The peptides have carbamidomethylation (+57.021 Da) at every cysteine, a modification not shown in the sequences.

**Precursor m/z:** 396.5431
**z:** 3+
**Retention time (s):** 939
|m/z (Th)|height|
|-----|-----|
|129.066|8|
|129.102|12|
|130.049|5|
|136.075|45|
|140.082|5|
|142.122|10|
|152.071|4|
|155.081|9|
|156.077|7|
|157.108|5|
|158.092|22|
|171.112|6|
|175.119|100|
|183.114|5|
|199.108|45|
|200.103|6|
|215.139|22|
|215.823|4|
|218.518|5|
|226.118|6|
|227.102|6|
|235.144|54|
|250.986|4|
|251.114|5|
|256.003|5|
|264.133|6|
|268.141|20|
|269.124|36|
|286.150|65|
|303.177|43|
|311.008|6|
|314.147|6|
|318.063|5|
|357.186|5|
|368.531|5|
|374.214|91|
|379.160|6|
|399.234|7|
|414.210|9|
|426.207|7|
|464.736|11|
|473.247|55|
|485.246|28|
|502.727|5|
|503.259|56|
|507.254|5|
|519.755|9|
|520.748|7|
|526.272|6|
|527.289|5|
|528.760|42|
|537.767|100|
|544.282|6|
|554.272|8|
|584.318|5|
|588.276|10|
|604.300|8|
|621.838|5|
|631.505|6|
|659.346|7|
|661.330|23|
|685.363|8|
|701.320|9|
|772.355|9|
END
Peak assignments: y1-H2O 157.108, y1-NH3 158.092, y1 175.119, int. AQ 200.103, a2 215.139, y2-NH3 286.150, y2 303.177, y3-NH3 357.186, y3 374.214, b3 399.234, int. ERQ 414.210, y8-NH3²⁺ 464.736, y8²⁺ 473.247, y4-H2O 485.246, y4 503.259, b9²⁺ 507.254, b4 527.289, y9-H2O²⁺ 528.760, y9²⁺ 537.767, b5 584.318, y5 604.300, y6 661.330, b6 685.363, y7-NH3 772.355
Best match: LERQGTEAQR [very strong]
Modifications: none
Elemental formula: C47H82N18O18
Calculated mass: 1186.6054 Da
Error: +1.7 ppm
Share of listed intensity explained: 63%
Protein match: Filensin (BFSP1, Q12934)
Protein positions: 109-118
Taxon: Homo sapiens
Precursor neutral mass: 1186.607 Da
Residues whose order the peaks leave open: none

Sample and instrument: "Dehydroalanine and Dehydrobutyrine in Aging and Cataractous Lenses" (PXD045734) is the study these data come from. Sample species: Homo sapiens. Conditions of this sample: material: lens fiber cells; extract: urea-insoluble fraction; lens region: outer nucleus. The protease used was trypsin. Instrument: Q Exactive, HCD.